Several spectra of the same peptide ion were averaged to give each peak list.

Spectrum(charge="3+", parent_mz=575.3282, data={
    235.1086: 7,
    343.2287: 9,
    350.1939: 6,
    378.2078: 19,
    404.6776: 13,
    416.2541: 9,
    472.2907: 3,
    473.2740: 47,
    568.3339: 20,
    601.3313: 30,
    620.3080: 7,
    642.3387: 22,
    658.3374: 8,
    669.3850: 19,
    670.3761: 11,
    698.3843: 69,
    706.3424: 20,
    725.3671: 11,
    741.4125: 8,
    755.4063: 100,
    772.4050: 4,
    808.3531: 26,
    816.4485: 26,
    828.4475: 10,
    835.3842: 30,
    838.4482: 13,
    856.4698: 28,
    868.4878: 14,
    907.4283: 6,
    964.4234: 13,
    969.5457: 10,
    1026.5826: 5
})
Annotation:
y4 416.2541
y5 +G 473.2740
y6 +Q 601.3313
y7 +P 698.3843
y9 +LG 868.4878
b6 642.3387
b7 +I 755.4063
b7++ 378.2078
b8 +T 856.4698
b9 +L 969.5457
b10 +G 1026.5826
y12-H2O++ 568.3339
b8-H2O 838.4482
ID: VVKDEAITLGPQGGLAR
Posterior probability: 0.99
Mods: none
Formula: C75H130N22O24
Explained intensity: 62%
Bond coverage: 8 of 16

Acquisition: Source organism: Zea mays. MS/MS fragmentation: CID.